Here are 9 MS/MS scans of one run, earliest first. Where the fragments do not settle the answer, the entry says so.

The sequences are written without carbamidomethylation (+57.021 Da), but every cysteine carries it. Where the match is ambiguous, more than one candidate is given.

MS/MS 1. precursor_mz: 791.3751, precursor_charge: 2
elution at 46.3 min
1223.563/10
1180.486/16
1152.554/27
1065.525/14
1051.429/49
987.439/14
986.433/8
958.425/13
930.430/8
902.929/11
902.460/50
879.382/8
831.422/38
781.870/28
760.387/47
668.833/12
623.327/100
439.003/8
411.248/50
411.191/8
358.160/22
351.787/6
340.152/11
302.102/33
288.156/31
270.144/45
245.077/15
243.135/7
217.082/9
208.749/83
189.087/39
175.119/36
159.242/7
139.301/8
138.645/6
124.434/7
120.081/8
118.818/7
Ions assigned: 175.119 = y1, 217.082 = a2, 245.077 = b2, 340.152 = b3-H2O, 358.160 = b3, 411.191 = b4-H2O, 411.248 = y3, 623.327 = y5, 760.387 = y6, 781.870 = p-H2O++, 831.422 = y7, 902.460 = y8, 930.430 = a9, 958.425 = b9, 1065.525 = y9, 1152.554 = y10
Possible identities:
- EDLASYAAHPDHVR as its M+1 isotope - confident, 99%

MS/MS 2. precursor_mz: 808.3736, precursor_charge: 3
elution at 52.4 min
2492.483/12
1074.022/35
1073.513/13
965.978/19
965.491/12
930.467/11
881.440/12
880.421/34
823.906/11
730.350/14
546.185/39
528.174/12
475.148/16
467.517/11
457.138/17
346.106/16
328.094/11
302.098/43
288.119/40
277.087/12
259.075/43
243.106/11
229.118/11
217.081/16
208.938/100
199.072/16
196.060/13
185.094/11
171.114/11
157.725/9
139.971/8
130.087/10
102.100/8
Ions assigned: 130.087 = y1-NH3, 243.106 = int GGGA, 259.075 = b2-H2O, 277.087 = b2, 288.119 = int SEA, 346.106 = b3-H2O, 475.148 = b4-H2O, 546.185 = b5-H2O, 730.350 = y14++, 880.421 = y17++, 965.491 = y19++, 1073.513 = y21++, 1074.022 = y21++ M+1
Possible identities:
- EM(ox)SEAVNSVEGGGAVNKNEDEIK as its M+1 isotope - tentative, 60%

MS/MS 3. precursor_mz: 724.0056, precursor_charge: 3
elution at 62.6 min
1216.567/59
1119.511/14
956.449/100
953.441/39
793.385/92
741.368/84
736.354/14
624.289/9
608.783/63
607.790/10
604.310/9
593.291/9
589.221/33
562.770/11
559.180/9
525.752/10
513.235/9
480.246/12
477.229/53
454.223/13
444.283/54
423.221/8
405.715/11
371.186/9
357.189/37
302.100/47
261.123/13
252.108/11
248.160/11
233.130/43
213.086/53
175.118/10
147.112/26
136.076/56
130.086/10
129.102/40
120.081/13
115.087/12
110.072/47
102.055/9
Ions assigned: 102.055 = immonium E, 110.072 = immonium H, 120.081 = immonium F, 129.102 = y1-H2O, 130.086 = y1-NH3, 136.076 = immonium Y, 147.112 = y1, 213.086 = int PD, 233.130 = int PY-CO, 252.108 = b2, 261.123 = int PY, 371.186 = b6++, 423.221 = y3, 477.229 = b8++, 480.246 = y4, 525.752 = b9++, 608.783 = y11++, 624.289 = b5-H2O, 736.354 = y7, 741.368 = b6, 793.385 = y8, 953.441 = b8, 956.449 = y9, 1119.511 = y10, 1216.567 = y11
Possible identities:
- HNDKFVPDPYYGGAQGFEK as its M+1 isotope - confident, 99%

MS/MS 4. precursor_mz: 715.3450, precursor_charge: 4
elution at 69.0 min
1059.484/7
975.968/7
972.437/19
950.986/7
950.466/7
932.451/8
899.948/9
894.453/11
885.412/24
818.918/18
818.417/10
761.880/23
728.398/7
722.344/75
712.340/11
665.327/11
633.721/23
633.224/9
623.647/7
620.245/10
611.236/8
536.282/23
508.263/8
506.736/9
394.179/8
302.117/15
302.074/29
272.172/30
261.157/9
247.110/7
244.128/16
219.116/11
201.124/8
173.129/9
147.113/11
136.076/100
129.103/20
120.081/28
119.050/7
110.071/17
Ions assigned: 110.071 = immonium H, 120.081 = immonium F, 129.103 = y1-H2O, 136.076 = immonium Y, 147.113 = y1, 219.116 = a2, 244.128 = y2-NH3, 247.110 = b2, 261.157 = y2, 394.179 = b3, 508.263 = b14+++, 536.282 = y4, 665.327 = y5, 712.340 = b13++, 722.344 = y6, 761.880 = b14++, 818.417 = b15++, 818.918 = b15++ M+1, 885.412 = y7, 899.948 = b16++, 972.437 = y8, 1059.484 = y9
Possible identities:
- M(ox)VFAHGVDKEGHVVIYSSYGEFQNK as its M+1 isotope - confident, 99%

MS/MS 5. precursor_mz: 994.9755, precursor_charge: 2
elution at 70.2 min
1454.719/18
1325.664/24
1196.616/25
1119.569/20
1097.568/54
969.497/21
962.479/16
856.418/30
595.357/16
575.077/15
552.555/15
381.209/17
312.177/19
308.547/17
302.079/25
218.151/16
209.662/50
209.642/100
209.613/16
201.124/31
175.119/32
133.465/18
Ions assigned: 175.119 = y1, 312.177 = y2, 856.418 = y7, 969.497 = y8, 1097.568 = y9, 1196.616 = y10, 1325.664 = y11, 1454.719 = y12
Possible identities:
- GVM(ox)ETEEVQLTQDSLHR as its M+1 isotope - confident, 99%

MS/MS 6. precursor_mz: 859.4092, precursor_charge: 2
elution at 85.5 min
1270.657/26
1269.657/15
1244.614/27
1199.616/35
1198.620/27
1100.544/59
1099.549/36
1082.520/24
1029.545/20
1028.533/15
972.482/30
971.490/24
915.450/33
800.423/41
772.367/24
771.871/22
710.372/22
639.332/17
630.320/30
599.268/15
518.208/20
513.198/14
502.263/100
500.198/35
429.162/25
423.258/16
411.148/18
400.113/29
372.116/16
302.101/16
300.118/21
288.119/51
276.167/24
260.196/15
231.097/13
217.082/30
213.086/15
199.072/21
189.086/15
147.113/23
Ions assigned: 147.113 = y1, 213.086 = b2-H2O, 231.097 = b2, 260.196 = y2, 288.119 = int SEA, 300.118 = b3-H2O, 423.258 = y3, 429.162 = b4-H2O, 500.198 = b5-H2O, 518.208 = b5, 599.268 = b6-H2O, 639.332 = y5, 710.372 = y6, 971.490 = y8, 1082.520 = y9-NH3, 1099.549 = y9, 1100.544 = y9 M+1, 1198.620 = y10, 1199.616 = y10 M+1, 1269.657 = y11, 1270.657 = y11 M+1
Possible identities:
- ETSEAVQNFASEYLK as its M+2 isotope - confident, 99%

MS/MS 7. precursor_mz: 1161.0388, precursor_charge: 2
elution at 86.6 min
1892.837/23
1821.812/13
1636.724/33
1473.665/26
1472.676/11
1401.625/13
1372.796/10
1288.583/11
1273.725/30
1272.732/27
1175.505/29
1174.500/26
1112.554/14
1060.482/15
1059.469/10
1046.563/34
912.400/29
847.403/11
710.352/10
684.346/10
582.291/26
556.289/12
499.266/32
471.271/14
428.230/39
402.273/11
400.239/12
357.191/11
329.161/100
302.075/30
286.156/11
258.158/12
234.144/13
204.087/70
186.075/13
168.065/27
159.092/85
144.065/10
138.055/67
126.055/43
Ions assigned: 159.092 = immonium W, 234.144 = y2, 258.158 = int WV-CO, 286.156 = int WV, 329.161 = b3, 357.191 = int AWV, 428.230 = b4, 471.271 = a5, 499.266 = b5, 556.289 = b6, 582.291 = y5, 684.346 = b7, 710.352 = y6, 847.403 = b8, 912.400 = y8, 1059.469 = y9, 1060.482 = y9 M+1, 1174.500 = y10, 1175.505 = y10 M+1, 1473.665 = y13, 1636.724 = y14, 1821.812 = y16, 1892.837 = y17
Possible identities:
- AAWVAGQYAN(deam)IDFSDQSNFSK as its M+1 isotope - tentative, 55%
- AAWVAGQYANIDFSDQSNFSK as its M+2 isotope - doubtful, 35%
The 1 Da shift has two readings: isotope or deamidation.

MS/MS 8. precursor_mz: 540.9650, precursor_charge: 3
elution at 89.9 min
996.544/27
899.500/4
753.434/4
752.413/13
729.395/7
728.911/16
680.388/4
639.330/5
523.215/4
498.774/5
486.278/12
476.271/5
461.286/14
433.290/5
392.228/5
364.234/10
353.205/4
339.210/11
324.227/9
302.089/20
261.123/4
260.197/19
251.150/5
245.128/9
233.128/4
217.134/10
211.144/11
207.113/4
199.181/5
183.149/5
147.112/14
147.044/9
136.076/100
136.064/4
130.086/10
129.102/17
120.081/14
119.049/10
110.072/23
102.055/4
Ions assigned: 102.055 = immonium E, 110.072 = immonium H, 120.081 = immonium F, 129.102 = y1-H2O, 130.086 = y1-NH3, 136.076 = immonium Y, 147.112 = y1, 183.149 = int PL-CO, 211.144 = int PL, 217.134 = int PF-CO, 233.128 = a2, 245.128 = int PF, 251.150 = int LH, 260.197 = y2, 261.123 = b2, 324.227 = int PLL, 364.234 = int LLH, 461.286 = int PLLH, 476.271 = y4, 486.278 = y12+++, 498.774 = y8++, 639.330 = y5, 680.388 = y11++, 728.911 = y12++, 752.413 = y6, 996.544 = y8
Possible identities:
- YPLLHPFIYSELK as its M+1 isotope - confident, 99%

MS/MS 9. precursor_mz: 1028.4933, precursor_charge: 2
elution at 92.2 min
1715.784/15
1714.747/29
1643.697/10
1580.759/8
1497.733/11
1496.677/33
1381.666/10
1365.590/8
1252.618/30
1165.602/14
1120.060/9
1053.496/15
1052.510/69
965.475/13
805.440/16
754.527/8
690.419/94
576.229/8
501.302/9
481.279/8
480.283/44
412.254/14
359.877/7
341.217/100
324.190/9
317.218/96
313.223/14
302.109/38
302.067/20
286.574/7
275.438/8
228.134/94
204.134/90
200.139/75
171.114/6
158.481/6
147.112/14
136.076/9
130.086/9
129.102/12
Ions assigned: 129.102 = y1-H2O, 130.086 = y1-NH3, 136.076 = immonium Y, 147.112 = y1, 171.114 = int LG, 200.139 = a2, 204.134 = y2, 228.134 = b2, 313.223 = a3, 317.218 = y3, 324.190 = b3-NH3, 341.217 = b3, 412.254 = b4, 480.283 = y4, 690.419 = y6, 805.440 = y7, 965.475 = y8, 1052.510 = y9, 1165.602 = y10, 1252.618 = y11, 1365.590 = b12, 1381.666 = y12, 1496.677 = y13, 1643.697 = y14, 1714.747 = y15
Possible identities:
- NLLAM(ox)DESLSCDPLYLGK as its M+1 isotope - confident, 99%

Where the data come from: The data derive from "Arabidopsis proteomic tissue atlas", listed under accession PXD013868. The analysed material came from Arabidopsis thaliana. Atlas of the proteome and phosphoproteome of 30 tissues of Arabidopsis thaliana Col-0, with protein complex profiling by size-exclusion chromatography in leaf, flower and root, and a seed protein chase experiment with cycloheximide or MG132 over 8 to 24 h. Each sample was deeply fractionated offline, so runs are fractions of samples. Protein digestion was performed with trypsin. Run on Q Exactive HF, fragmented with HCD.